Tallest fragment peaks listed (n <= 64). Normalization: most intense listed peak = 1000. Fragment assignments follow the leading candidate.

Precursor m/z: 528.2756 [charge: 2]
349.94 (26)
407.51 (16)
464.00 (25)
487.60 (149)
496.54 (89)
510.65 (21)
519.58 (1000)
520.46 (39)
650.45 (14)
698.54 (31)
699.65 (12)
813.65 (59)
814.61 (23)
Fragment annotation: 698.54 (y5+) | 349.94 (y5++) | 813.65 (y6+ +D) | 464.00 (y7++ +I) | 519.58 (parent-H2O++) | 699.65 (y5+ isotope) | 814.61 (y6+ isotope)
Matches: {"EIDYM[+15.9949]LKK": "90%"}
PTMs: oxidation on M5
Molecular formula: C47H78N10O15S
Precursor mass error: -0.2 ppm
Matched intensity: 78%
Backbone bonds with an ion: 3 of 7
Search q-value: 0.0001
From protein: Ribulose bisphosphate carboxylase small subunit, chloroplastic (RBCS, D8RKP5)
Position in protein: 87-94
Measured neutral mass: 1054.537 Da
Order taken from the database: Y4-K8

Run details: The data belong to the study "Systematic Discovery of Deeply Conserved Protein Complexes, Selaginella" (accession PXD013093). The sample was prepared from Selaginella moellendorffii. Sample details: run type: fraction series; material: green tissue; extract: native protein extract, size exclusion chromatography; fraction: SEC fraction 20. Cleavage enzyme: trypsin. Recorded on Orbitrap Fusion Lumos. Fragment tolerance: 0.5 m/z.